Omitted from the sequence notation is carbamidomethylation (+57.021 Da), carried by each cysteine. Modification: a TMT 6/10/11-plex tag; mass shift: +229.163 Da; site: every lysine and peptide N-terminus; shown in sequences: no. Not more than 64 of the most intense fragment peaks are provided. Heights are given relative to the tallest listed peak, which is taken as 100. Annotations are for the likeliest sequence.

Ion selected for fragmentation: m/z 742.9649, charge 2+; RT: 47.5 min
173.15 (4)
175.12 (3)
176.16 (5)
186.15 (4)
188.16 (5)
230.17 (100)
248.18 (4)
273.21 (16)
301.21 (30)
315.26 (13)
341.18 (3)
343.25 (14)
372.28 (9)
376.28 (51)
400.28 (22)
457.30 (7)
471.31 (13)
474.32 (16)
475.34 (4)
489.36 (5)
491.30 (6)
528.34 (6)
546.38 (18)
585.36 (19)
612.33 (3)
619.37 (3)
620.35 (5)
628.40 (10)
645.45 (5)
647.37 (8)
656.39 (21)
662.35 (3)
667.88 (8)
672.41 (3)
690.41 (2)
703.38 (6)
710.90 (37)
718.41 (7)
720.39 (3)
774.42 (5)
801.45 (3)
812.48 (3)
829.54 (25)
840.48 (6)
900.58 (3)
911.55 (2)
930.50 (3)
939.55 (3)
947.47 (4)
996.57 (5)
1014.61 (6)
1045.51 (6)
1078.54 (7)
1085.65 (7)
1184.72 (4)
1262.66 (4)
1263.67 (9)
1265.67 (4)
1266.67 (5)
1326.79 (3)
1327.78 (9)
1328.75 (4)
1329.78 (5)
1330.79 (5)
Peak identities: 376.28 (y1 +K) | 489.36 (y2 +I) | 546.38 (y3 +G) | 645.45 (y4 +V) | 829.54 (y6 +PS) | 900.58 (y7 +A) | 1014.61 (y9 +GG) | 1085.65 (y10 +A) | 1184.72 (y11 +V) | 301.21 (b1 +A) | 400.28 (b2 +V) | 471.31 (b3 +A) | 528.34 (b4 +G) | 585.36 (b5 +G) | 656.39 (b6 +A) | 840.48 (b8 +PS) | 939.55 (b9 +V) | 996.57 (b10 +G) | 273.21 (a1) | 372.28 (a2) | 628.40 (a6) | 812.48 (a8) | 911.55 (a9) | 341.18 (int PSVG) | 230.17 (intact tag)
Peptide candidates:
1) AVAGGAPSVGIK (prob. 0.99)
PTMs: only the fixed ones
Precursor error: +1.6 ppm
Bonds covered: 10 of 11
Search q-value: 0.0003
Precursor neutral mass: 1483.915 Da
Residues whose order the peaks leave open: P7-S8

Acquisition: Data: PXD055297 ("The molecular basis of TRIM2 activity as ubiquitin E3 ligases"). The study's record names Homo sapiens and Mus musculus. Proteins were proteolysed with trypsin. The method of fragmentation was HCD.